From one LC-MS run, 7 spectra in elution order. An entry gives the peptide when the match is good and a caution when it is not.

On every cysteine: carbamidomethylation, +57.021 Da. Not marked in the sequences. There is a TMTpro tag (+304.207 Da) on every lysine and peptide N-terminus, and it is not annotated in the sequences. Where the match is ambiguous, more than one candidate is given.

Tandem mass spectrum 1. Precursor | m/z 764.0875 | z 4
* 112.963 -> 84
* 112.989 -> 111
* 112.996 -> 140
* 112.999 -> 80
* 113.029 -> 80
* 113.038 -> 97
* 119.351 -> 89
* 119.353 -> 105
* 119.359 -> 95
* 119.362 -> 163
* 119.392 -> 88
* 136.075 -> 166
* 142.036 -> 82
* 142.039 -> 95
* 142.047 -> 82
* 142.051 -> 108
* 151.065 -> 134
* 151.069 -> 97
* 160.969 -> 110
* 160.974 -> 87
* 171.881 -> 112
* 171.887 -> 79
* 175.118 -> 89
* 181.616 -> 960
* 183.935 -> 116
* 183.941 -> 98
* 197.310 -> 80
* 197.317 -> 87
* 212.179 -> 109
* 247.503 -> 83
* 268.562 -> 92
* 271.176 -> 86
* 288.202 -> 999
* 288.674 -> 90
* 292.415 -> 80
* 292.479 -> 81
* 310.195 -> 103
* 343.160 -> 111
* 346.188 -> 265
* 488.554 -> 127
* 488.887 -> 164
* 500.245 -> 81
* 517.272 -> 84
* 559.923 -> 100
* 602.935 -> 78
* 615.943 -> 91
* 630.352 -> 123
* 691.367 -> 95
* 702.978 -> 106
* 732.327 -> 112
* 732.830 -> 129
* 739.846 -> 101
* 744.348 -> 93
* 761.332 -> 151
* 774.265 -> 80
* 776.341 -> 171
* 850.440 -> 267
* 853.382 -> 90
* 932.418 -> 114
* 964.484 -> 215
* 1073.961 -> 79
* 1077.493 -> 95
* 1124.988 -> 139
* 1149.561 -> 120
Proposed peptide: RDDAS(+79.97)MDRDDNQTGQNGYLNDIR [99%]
Calculated monoisotopic mass: 3052.3267 Da
Measured neutral mass: 3052.321 Da
Order not shown by the fragments: R1-D2, A4-T13, G14-Q15, G17-Y18, N20-D21
Fragment annotation:
- 136.075: immonium Y
- 175.118: y(1)
- 271.176: y(2)-NH3
- 288.202: y(2)
- 288.674: b(2) 2+
- 343.160: int(LND)
- 346.188: b(3) 2+
- 500.245: y(4)-NH3
- 517.272: y(4)
- 630.352: y(5)
- 691.367: b(3)
- 732.327: b(10)-H3PO4 2+
- 732.830: b(10)-H3PO4 2+ 13C
- 850.440: y(7)
- 853.382: b(12)-H3PO4 2+
- 932.418: b(14)-H3PO4 2+
- 964.484: y(8)
- 1077.493: b(7)-H3PO4
- 1149.561: y(10)

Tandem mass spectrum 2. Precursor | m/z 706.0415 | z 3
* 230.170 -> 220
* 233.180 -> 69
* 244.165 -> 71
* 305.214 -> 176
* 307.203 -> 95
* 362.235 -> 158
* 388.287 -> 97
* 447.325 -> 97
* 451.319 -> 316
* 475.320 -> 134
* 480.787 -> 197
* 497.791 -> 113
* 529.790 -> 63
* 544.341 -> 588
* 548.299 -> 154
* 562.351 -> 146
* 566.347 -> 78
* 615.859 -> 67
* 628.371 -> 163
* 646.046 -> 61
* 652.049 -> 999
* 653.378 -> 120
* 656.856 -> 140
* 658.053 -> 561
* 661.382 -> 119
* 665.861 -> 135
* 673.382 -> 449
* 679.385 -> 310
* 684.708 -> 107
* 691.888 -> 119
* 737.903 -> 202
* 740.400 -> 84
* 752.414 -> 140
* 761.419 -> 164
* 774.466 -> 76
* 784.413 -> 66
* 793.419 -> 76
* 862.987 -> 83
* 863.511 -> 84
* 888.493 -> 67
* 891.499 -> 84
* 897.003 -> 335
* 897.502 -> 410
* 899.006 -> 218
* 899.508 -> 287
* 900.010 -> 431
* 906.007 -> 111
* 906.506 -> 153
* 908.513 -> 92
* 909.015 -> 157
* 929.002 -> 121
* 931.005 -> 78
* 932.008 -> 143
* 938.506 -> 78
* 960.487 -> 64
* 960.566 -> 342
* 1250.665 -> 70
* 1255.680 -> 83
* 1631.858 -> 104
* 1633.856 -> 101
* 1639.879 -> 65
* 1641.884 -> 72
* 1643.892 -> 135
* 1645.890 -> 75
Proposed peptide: GIS(+79.97)PM(+15.99)NRPPLSDK [99%]
Calculated monoisotopic mass: 2115.1045 Da
Measured neutral mass: 2115.103 Da
Order not shown by the fragments: P4-M5, N6-R7, P9-L10
Fragment annotation:
- 305.214: intact tag
- 362.235: b(1)
- 447.325: a(2)
- 451.319: y(1)
- 475.320: b(2)
- 480.787: y(6) 2+
- 529.790: b(7)-H3PO4 2+
- 544.341: b(3)-H3PO4
- 566.347: y(2)
- 615.859: y(8) 2+
- 653.378: y(3)
- 673.382: parent-H3PO4 3+
- 684.708: parent-CH4SO 3+
- 737.903: y(10) 2+
- 784.413: b(12)-H3PO4 2+
- 863.511: y(5)
- 960.566: y(6)

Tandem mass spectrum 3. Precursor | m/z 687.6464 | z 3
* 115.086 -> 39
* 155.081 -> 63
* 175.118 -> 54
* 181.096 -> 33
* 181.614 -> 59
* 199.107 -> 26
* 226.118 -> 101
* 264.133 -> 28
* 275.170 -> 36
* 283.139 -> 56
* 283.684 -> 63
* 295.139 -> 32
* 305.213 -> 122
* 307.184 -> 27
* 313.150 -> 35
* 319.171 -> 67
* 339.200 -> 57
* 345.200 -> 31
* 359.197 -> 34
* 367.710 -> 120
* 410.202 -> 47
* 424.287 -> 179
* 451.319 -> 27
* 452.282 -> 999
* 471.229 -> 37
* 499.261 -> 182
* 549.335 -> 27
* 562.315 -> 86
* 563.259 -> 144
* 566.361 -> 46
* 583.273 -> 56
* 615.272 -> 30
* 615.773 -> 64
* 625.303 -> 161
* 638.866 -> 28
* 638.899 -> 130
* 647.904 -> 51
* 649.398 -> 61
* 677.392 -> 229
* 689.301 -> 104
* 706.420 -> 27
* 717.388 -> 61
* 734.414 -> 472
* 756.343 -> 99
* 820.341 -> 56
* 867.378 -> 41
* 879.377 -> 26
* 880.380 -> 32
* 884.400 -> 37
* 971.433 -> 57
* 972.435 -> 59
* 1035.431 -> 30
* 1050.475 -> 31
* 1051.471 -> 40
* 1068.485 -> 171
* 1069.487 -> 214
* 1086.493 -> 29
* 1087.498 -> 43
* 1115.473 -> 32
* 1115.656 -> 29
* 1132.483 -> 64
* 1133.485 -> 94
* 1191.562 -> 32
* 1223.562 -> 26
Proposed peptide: FPQGPPSQMGS(+79.97)PM(+15.99)GSR [99%]
Calculated monoisotopic mass: 2059.9181 Da
Measured neutral mass: 2059.917 Da
Order not shown by the fragments: P5-S11, P12-M13, G14-S15
Fragment annotation:
- 155.081: int(GP)
- 175.118: y(1)
- 226.118: int(PQ)
- 283.139: int(PQG)
- 295.139: int(PSQ-H2O)
- 305.213: intact tag
- 313.150: int(PSQ)
- 319.171: y(3)
- 410.202: int(PPSQ)
- 424.287: a(1)
- 452.282: b(1)
- 499.261: y(5)-CH4SO
- 549.335: b(2)
- 563.259: y(5)
- 615.272: y(12)-H3PO4 2+
- 649.398: a(3)
- 677.392: b(3)
- 689.301: y(7)-H3PO4
- 706.420: a(4)
- 717.388: b(4)-NH3
- 734.414: b(4)
- 756.343: y(15)-H3PO4 2+
- 820.341: y(8)-H3PO4
- 1035.431: y(10)-H3PO4
- 1132.483: y(11)-H3PO4

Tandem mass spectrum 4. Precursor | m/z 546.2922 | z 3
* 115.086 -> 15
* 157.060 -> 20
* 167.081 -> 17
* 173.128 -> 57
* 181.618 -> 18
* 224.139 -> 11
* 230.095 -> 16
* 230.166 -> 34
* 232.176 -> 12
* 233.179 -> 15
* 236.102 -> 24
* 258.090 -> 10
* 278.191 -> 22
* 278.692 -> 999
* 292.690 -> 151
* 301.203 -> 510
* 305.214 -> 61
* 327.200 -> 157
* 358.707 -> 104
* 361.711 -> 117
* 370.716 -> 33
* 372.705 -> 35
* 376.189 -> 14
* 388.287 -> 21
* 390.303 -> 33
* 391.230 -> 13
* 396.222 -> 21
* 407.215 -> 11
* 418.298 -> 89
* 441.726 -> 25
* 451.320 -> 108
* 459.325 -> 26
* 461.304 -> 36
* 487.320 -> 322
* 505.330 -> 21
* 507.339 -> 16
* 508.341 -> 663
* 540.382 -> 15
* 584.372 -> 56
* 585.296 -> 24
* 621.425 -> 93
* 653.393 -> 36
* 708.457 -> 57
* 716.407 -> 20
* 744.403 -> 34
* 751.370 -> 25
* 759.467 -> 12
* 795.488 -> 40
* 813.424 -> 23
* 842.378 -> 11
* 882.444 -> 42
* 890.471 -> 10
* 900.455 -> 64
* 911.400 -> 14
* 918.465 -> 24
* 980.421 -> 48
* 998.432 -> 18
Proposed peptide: LS(+79.97)PCSSIGK [99%]
Calculated monoisotopic mass: 1635.8552 Da
Measured neutral mass: 1635.855 Da
Order not shown by the fragments: P3-C4
Fragment annotation:
- 305.214: intact tag
- 390.303: a(1)
- 418.298: b(1)
- 451.320: y(1)
- 487.320: b(2)-H3PO4
- 508.341: y(2)
- 584.372: b(3)-H3PO4
- 585.296: b(2)
- 621.425: y(3)
- 708.457: y(4)
- 744.403: b(4)-H3PO4
- 795.488: y(5)
- 842.378: b(4)
- 911.400: b(5)-H2O
- 918.465: b(6)-H3PO4
- 998.432: b(6)-H2O

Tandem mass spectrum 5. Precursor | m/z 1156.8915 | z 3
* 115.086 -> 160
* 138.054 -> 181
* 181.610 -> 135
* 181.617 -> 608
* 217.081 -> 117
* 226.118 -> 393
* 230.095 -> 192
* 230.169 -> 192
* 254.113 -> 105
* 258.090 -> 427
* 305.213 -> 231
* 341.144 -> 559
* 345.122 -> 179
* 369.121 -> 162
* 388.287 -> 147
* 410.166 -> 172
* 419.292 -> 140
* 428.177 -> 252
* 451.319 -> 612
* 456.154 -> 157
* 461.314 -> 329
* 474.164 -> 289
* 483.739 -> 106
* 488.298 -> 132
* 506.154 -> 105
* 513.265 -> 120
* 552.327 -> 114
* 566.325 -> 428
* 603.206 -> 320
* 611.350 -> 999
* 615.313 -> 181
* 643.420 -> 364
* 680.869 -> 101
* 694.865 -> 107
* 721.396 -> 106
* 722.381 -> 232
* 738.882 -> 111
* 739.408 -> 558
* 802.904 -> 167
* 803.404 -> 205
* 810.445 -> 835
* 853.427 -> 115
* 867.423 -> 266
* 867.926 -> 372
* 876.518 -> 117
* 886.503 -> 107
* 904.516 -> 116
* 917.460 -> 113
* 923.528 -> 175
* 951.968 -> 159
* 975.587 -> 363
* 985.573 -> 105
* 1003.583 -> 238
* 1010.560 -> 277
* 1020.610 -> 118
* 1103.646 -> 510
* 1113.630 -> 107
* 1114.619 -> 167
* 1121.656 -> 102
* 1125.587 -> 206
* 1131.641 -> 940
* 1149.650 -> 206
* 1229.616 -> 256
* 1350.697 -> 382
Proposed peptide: RISSS(+79.97)SVQPCSEEVSTPQDSLAQCK [30%] or RIS(+79.97)SSSVQPCSEEVSTPQDSLAQCK [30%] or RISSSS(+79.97)VQPCSEEVSTPQDSLAQCK [25%] or RISS(+79.97)SSVQPCSEEVSTPQDSLAQCK [15%]
Measured neutral mass: 3467.653 Da
Fragment annotation under the best match:
- 217.081: int(SE)
- 226.118: int(QP)
- 230.095: int(PC-CO)
- 258.090: int(PC)
- 305.213: intact tag
- 341.144: int(PQD)
- 345.122: int(PCS)
- 428.177: int(PQDS)
- 451.319: y(1)
- 461.314: b(1)
- 474.164: int(PCSE)
- 506.154: int(CSEE)
- 566.325: b(8)-H3PO4 2+
- 603.206: int(PCSEE)
- 611.350: y(2)
- 615.313: b(8) 2+
- 643.420: b(3)-H2O
- 694.865: b(10)-H3PO4 2+
- 721.396: y(3)-H2O
- 722.381: y(3)-NH3
- 739.408: y(3)
- 802.904: b(12)-H3PO4 2+
- 803.404: b(12)-H3PO4 2+ 13C
- 810.445: y(4)
- 867.423: b(13)-H3PO4 2+
- 867.926: b(13)-H3PO4 2+ 13C
- 904.516: b(6)-H3PO4
- 923.528: y(5)
- 1003.583: b(7)-H3PO4
- 1010.560: y(6)
- 1125.587: y(7)
- 1131.641: b(8)-H3PO4
- 1229.616: b(8)
- 1350.697: y(9)

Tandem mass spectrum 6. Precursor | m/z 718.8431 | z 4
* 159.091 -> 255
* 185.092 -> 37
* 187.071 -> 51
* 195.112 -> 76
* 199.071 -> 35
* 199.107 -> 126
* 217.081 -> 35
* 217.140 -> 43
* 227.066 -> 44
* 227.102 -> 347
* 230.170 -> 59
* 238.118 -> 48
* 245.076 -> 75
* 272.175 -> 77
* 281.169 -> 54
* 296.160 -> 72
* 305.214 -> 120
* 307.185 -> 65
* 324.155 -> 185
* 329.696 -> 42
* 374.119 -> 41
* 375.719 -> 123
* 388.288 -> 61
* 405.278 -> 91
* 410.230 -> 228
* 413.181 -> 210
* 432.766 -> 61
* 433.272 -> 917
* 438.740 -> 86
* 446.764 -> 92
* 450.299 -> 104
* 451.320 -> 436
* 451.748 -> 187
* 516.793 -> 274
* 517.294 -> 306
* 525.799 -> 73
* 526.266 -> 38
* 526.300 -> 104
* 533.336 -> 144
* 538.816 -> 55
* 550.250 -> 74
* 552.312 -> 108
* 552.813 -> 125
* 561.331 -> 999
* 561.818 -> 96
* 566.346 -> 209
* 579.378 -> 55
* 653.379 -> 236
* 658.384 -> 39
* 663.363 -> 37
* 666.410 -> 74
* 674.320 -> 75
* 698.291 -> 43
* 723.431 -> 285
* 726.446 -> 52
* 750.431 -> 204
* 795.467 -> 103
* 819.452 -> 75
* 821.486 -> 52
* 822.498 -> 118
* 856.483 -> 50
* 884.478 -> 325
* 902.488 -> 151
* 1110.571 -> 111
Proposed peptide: QQPPEPEWIGDGESTS(+79.97)PSDK [98%]
Calculated monoisotopic mass: 2871.3461 Da
Measured neutral mass: 2871.343 Da
Order not shown by the fragments: P4-E5, P6-E7, W8-S16
Fragment annotation:
- 159.091: immonium W
- 185.092: int(PS)
- 187.071: int(GE)
- 195.112: int(PP)
- 199.071: int(ES-H2O)
- 199.107: int(PE-CO)
- 217.081: int(ES)
- 227.102: int(PE)
- 305.214: intact tag
- 324.155: int(PPE)
- 375.719: y(4) 2+
- 405.278: a(1)
- 410.230: y(5)-H3PO4 2+
- 413.181: int(PEW)
- 433.272: b(1)
- 451.320: y(1)
- 526.266: int(PEWI)
- 533.336: a(2)
- 550.250: int(PPEPE)
- 561.331: b(2)
- 566.346: y(2)
- 653.379: y(3)
- 658.384: b(3)
- 750.431: y(4)
- 819.452: y(5)-H3PO4
- 856.483: a(5)
- 884.478: b(5)
- 1110.571: b(7)

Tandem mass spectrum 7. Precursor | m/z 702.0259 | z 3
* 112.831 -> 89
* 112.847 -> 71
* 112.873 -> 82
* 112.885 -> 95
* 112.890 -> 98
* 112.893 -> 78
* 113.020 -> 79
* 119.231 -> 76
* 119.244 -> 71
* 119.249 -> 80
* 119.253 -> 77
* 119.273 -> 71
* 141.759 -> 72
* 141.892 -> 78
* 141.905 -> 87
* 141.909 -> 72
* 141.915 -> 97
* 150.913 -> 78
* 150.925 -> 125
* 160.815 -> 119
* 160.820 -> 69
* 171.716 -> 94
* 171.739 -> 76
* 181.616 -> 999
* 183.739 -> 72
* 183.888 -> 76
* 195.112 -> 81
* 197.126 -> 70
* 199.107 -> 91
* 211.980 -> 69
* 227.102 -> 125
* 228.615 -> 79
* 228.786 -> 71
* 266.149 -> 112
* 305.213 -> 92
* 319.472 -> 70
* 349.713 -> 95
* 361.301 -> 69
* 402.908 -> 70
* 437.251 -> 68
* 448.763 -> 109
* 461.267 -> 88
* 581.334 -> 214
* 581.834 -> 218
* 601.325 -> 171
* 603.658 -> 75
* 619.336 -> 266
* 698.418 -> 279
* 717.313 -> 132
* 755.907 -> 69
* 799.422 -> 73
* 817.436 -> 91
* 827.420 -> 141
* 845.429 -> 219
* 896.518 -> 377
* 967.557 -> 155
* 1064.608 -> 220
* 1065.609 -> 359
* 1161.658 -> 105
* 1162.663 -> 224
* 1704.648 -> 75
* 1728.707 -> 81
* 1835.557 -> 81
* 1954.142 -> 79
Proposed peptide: SS(+79.97)TGPEPPAPTPLLAER [55%] or S(+79.97)STGPEPPAPTPLLAER [20%] or SST(+79.97)GPEPPAPTPLLAER [15%]
Measured neutral mass: 2103.056 Da
Fragment annotation under the best match:
- 266.149: int(PPA)
- 305.213: intact tag
- 349.713: y(6) 2+
- 448.763: y(8) 2+
- 461.267: b(2)-H3PO4
- 581.334: y(11) 2+
- 581.834: y(11) 2+ 13C
- 619.336: b(4)-H3PO4
- 698.418: y(6)
- 717.313: b(4)
- 845.429: b(6)-H3PO4
- 896.518: y(8)
- 967.557: y(9)
- 1064.608: y(10)
- 1161.658: y(11)

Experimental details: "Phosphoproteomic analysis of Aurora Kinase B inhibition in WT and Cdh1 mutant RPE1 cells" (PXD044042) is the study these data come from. The sample derives from Homo sapiens. Conditions of this sample: strain: RPE1; material: cells; tmt mix: wild type and Cdh1 mutant, barasertib and untreated. Cleavage enzyme: trypsin. Instrument used: Orbitrap Eclipse. Fragmentation used: HCD.